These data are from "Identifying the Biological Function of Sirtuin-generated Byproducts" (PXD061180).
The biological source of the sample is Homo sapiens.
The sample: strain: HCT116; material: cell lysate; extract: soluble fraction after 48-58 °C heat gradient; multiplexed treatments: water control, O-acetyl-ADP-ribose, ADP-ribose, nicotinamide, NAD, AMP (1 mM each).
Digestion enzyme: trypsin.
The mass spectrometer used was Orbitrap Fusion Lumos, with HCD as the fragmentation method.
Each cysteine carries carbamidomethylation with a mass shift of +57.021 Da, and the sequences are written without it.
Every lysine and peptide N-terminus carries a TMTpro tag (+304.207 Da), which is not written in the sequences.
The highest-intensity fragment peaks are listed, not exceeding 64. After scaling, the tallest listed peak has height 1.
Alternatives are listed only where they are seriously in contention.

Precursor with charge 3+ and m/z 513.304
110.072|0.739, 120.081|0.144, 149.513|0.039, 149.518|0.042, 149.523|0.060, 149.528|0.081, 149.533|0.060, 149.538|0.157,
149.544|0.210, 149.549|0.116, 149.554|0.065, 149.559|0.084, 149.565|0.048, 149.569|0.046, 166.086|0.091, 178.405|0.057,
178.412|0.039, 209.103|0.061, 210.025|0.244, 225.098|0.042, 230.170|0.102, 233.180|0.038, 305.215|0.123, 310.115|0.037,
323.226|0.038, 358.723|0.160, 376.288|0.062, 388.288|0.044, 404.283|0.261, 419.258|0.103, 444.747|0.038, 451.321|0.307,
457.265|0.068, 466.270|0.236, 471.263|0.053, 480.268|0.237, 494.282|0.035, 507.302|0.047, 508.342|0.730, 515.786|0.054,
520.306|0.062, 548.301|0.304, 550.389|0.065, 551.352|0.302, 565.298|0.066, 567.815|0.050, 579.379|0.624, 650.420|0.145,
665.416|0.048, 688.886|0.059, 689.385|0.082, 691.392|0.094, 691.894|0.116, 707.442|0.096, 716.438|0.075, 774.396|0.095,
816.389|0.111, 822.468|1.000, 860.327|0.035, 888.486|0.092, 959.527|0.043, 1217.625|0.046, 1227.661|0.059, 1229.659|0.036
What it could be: {"VFVGDHAGK": "secure, 99%"}
Mods: only the fixed ones | Elemental formula: C58[13C]14H114N14[15N]4O18 | Calculated monoisotopic mass: 1536.8910 Da | Matched intensity: 62% | Cleavages seen: 8 of 8 | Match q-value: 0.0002 | Source protein: BLOC-2 complex member HPS5 (HPS5, Q9UPZ3) | Organism: Homo sapiens | Stretches of unproven order: none
Explained peaks: 110.072 -> imm. H; 120.081 -> imm. F; 209.103 -> internal HA; 305.215 -> intact tag; 310.115 -> internal GDH; 358.723 -> y4^2+; 376.288 -> a1; 404.283 -> b1; 444.747 -> y6^2+; 451.321 -> y1; 471.263 -> b6-H2O^2+; 480.268 -> b6^2+; 494.282 -> y7^2+; 507.302 -> p-H2O^3+; 508.342 -> y2; 515.786 -> b7^2+; 551.352 -> b2; 567.815 -> y8^2+; 579.379 -> y3; 650.420 -> b3; 707.442 -> b4; 716.438 -> y4; 822.468 -> b5; 888.486 -> y6; 959.527 -> b6